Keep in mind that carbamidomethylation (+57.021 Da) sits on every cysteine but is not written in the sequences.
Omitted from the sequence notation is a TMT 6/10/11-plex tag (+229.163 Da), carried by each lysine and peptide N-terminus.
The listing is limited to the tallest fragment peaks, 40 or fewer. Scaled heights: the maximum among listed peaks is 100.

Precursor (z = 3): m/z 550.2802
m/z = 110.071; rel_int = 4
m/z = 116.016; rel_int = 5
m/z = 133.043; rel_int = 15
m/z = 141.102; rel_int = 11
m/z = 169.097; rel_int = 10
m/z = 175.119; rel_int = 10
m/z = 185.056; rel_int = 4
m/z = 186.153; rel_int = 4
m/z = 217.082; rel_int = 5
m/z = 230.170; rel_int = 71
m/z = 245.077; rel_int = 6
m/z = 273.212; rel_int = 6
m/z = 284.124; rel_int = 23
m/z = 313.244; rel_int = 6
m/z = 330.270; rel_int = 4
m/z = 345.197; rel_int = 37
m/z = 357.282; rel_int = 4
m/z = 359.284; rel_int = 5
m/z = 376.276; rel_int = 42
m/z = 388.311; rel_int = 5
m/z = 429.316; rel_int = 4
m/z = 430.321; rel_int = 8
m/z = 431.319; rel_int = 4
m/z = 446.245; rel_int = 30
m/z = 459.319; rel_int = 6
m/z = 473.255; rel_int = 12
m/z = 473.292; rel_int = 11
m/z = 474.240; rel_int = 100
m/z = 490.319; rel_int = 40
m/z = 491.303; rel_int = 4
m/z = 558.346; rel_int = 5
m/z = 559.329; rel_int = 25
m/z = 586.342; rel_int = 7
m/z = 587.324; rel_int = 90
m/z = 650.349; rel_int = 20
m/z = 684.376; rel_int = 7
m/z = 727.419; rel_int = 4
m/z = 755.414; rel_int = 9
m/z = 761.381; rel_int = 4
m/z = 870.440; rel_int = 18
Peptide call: DQ[Deamidated]LPADECNK
ID confidence: high
PTMs: deamidation on Q2
Calculated mass: 1647.8180 Da
Cleavages seen: 9 of 9
Protein's organism: Homo sapiens
Interpreted peaks: 376.276 is y1, 490.319 is y2, 650.349 is y3, 345.197 is b1, 474.240 is b2, 587.324 is b3, 684.376 is b4, 755.414 is b5, 870.440 is b6, 473.292 is y2-NH3, 761.381 is y4-H2O, 446.245 is a2, 559.329 is a3, 727.419 is a5, 141.102 is int(PA-CO), 169.097 is int(PA), 217.082 is int(DE-CO), 245.077 is int(DE), 284.124 is int(PAD), 133.043 is imm(C(cam)), 230.170 is intact tag

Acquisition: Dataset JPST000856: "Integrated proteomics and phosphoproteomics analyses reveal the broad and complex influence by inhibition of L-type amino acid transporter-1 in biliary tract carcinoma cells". The sample comes from Homo sapiens. Sample details: strain: KKU-055; material: biliary tract cancer cells; extract: whole proteome. Cleavage enzyme: trypsin. The peptides were measured on Q Exactive.